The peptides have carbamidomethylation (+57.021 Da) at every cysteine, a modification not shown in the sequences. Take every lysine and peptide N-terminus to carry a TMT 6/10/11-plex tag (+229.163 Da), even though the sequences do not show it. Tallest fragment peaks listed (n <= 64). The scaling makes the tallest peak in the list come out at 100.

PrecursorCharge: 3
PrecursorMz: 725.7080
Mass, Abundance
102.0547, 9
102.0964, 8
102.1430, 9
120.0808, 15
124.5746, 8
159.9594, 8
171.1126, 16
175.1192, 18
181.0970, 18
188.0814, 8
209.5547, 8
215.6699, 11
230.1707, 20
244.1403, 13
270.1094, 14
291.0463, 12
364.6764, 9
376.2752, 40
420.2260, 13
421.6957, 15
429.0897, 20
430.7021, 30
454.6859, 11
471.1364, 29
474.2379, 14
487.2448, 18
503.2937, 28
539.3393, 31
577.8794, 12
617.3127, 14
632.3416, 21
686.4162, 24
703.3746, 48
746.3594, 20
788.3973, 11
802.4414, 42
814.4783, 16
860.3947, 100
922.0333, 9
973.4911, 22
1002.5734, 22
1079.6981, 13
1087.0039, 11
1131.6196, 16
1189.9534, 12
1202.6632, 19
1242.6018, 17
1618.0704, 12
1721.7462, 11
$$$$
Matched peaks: [(175.1192, "y1 +R"), (503.2937, "y5"), (632.3416, "y6 +E"), (703.3746, "y7 +A"), (802.4414, "y8 +V"), (1002.5734, "y10 +SL"), (1131.6196, "y11 +E"), (1202.6632, "y12 +A"), (617.3127, "b4"), (746.3594, "b5 +E"), (860.3947, "b6 +N"), (973.4911, "b7 +I"), (244.1403, "y2-H2O"), (1242.6018, "b10-H2O"), (171.1126, "internal-VA"), (102.0547, "immonium E"), (230.1707, "cleaved tag")]
Top candidate: DTNGENIAESLVAEGLASR
Probability: 99%
Mods: only the fixed ones
Molecular formula: C87[13C]4H152N25[15N]O35
Calculated monoisotopic mass: 2174.1018 Da
Precursor error: +0.2 ppm
Matched intensity: 48%
Cleavages seen: 11 of 18
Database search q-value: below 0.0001
Observed mass: 2174.102 Da

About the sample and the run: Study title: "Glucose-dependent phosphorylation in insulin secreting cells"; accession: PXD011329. The sample comes from Rattus norvegicus. The sample: strain: INS-1E; material: cell lysate; medium: Krebs-Ringer bicarbonate HEPES buffer; multiplexed conditions: high glucose 16.7 mM and low glucose 2.5 mM at 5, 30 and 60 min. Digestion protease: trypsin. MS instrument: LTQ Orbitrap Elite.